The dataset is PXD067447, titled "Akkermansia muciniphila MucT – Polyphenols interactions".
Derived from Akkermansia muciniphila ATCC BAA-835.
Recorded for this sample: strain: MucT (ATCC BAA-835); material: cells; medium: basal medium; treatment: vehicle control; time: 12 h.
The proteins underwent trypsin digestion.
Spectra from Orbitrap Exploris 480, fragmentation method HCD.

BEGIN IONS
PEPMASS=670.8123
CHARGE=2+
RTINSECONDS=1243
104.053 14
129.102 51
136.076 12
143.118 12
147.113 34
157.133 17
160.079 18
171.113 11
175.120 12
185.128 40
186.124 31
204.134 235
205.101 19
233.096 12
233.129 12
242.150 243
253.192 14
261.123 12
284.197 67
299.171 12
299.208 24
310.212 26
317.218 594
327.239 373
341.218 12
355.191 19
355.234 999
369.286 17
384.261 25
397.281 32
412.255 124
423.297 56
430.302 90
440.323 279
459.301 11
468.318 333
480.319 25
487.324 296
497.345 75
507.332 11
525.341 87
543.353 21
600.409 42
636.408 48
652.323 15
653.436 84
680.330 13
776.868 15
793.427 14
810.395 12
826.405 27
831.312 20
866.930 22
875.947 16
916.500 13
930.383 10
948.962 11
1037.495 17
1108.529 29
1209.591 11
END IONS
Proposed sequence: MTADEIQNAYGK
ID confidence: 0.90
Also possible: none
Molecular formula: C56H89N15O21S | Calculated mass: 1339.6078 Da | Precursor error: +1.7 ppm | Matched intensity: 10% | Cleavages seen: 7 of 11 | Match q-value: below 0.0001 | Protein: Uncharacterized protein (Amuc_0115, B2ULR6) | Organism: Akkermansia muciniphila | Observed mass: 1339.610 Da
Ion assignments:
m/z 104.053: Imm-M
m/z 129.102: y1-H2O
m/z 136.076: Imm-Y
m/z 147.113: y1
m/z 186.124: y2-H2O
m/z 204.134: y2
m/z 205.101: a2
m/z 233.096: b2
m/z 680.330: y6
m/z 793.427: y7
m/z 1037.495: y9
m/z 1108.529: y10
m/z 1209.591: y11